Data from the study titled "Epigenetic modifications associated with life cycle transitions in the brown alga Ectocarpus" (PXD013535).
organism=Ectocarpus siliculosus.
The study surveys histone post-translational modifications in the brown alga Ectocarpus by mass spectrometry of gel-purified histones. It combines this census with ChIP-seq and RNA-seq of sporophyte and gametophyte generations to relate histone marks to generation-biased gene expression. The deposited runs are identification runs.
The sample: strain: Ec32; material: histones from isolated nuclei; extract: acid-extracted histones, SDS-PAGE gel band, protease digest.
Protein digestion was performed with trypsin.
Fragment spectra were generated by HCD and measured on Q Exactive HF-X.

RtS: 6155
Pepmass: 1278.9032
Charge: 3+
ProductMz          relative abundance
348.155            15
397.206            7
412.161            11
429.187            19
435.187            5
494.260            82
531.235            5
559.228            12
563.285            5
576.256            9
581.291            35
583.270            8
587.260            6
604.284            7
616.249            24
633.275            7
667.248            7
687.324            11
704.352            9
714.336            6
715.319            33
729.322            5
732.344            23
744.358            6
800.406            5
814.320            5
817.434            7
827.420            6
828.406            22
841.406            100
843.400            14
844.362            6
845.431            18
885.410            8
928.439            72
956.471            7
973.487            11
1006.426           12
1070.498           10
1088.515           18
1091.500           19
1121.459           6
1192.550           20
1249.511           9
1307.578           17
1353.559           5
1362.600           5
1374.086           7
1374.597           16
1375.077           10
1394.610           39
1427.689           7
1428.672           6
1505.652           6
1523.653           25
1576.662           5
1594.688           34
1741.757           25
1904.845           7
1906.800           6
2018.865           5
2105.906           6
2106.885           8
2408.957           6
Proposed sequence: QNWFGVIGADPELGGGMSNYFAESDTYSPYSPYSK (prob. 99%)
Formula: C174H240N40O57S | Calculated monoisotopic mass: 3833.6832 Da | Error: +1.2 ppm | Matched intensity: 82% | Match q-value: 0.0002 | Protein: Extrinsic protein in photosystem II (Esi_0099_0089, D8LUC2) | Protein positions: 66-100 | Organism: Ectocarpus siliculosus | Measured neutral mass: 3833.688 Da
Peak assignments: 841.406 y7, 494.260 y4, 928.439 y8, 1394.610 y12, 581.291 y5, 1594.688 y14, 715.319 b6-NH3, 1523.653 y13, 1741.757 y15, 616.249 b5-NH3, 732.344 b6, 828.406 b7-NH3, 1192.550 y10, 429.187 b3, 1091.500 y9, 1088.515 b10, 845.431 b7, 1307.578 y11, 1374.597 y25^2 isotope, 348.155 int FAE, 559.228 b4-NH3, 412.161 b3-NH3, 973.487 b9, 1070.498 b10-H2O, 576.256 b4, 704.352 a6, 1374.086 y25^2, 1427.689 b13, 633.275 b5, 397.206 y3, 817.434 a7, 714.336 b6-H2O, 744.358 y6, 827.420 b7-H2O, 1505.652 y13-H2O, 2105.906 y18, 435.187 int FAES, 2018.865 y17, 563.285 y5-H2O